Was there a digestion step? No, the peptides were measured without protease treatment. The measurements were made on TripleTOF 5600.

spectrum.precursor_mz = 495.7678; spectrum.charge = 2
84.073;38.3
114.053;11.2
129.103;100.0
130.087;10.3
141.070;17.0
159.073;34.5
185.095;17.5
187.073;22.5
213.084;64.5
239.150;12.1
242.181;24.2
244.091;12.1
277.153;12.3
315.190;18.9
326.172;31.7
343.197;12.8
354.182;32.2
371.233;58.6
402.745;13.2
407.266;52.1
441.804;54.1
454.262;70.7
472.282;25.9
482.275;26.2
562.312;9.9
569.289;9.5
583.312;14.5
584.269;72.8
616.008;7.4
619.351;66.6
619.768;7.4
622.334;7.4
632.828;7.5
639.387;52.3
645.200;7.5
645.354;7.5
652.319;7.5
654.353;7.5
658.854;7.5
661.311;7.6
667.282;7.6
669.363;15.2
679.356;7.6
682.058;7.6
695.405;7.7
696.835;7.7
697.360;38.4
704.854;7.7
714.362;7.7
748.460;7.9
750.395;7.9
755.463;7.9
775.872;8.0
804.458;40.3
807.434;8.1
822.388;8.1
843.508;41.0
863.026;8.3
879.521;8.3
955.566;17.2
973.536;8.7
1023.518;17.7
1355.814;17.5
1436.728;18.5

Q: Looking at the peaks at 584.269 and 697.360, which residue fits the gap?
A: The residue mass of leucine or isoleucine (L/I) is 113.084, which matches the gap of 113.091.

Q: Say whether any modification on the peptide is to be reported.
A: No, there is none to report.

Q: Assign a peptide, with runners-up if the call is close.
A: GEGKPDLKF (high, 99%)

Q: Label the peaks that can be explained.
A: 584.269 [b6], 454.262 [int. KPDL], 619.351 [y5], 407.266 [y3], 804.458 [y7], 697.360 [b7], 159.073 [a2], 354.182 [b4-H2O], 326.172 [int. PDL], 187.073 [b2], 669.363 [a7], 402.745 [y7++], 277.153 [y2-NH3], 244.091 [b3], 807.434 [b8-H2O], 679.356 [b7-H2O]

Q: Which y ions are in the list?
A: y3, y5 and y7.